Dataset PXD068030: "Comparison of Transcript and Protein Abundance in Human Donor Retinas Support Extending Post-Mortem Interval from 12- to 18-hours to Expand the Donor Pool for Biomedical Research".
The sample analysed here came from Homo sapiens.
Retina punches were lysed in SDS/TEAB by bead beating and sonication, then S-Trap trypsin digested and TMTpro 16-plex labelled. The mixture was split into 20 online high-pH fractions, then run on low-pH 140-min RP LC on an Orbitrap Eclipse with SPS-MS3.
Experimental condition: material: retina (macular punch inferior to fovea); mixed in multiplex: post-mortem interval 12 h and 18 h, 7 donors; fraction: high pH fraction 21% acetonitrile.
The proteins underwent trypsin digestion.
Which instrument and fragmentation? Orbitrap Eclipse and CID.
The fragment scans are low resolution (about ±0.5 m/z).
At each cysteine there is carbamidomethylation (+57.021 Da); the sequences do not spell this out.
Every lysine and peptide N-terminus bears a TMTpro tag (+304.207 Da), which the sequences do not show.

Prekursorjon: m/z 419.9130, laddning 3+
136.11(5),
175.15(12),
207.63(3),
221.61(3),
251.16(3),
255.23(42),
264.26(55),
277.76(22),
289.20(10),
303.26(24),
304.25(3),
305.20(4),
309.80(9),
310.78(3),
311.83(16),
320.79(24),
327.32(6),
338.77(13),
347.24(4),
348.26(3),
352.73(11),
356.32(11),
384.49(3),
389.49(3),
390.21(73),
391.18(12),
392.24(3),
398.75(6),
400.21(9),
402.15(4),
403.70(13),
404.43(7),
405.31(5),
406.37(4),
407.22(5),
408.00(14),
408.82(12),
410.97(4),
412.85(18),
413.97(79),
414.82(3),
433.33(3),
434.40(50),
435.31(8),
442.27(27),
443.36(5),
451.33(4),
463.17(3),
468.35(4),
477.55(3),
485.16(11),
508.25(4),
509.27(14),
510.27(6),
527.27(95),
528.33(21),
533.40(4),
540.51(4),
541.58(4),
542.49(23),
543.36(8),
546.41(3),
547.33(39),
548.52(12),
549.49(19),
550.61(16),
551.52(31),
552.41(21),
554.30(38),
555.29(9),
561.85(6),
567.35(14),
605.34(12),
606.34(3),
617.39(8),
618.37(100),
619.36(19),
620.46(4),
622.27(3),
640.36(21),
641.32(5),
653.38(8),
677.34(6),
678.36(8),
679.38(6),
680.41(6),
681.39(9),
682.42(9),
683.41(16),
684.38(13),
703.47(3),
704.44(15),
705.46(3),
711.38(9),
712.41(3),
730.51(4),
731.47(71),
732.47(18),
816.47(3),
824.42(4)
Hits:
  EIALHTNR | very high, 99%
Mods: only the fixed ones; Formula: C48[13C]7H93N15[15N]2O16; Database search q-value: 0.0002; Source protein: Pikachurin (EGFLAM, Q63HQ2); Residues: 971-978; Organism: Homo sapiens; Observed mass: 1256.717 Da; Order taken from the database: none
Fragment matches:
b3	618.37
y4	527.27
parent-H2O+++	413.97
y3	390.21
b4	731.47
y4++	264.26
b1	434.40
b2	547.33
y5++	320.79
b7++	542.49
y5	640.36
y4 isotope	528.33
b3 isotope	619.36
y7++	412.85
b4 isotope	732.47
y4-H2O	509.27
y3 isotope	391.18
b2 isotope	548.52
y1	175.15
y6++	356.32
y2	289.20
y6	711.38
b1 isotope	435.31
y5 isotope	641.32
y7	824.42
y6 isotope	712.41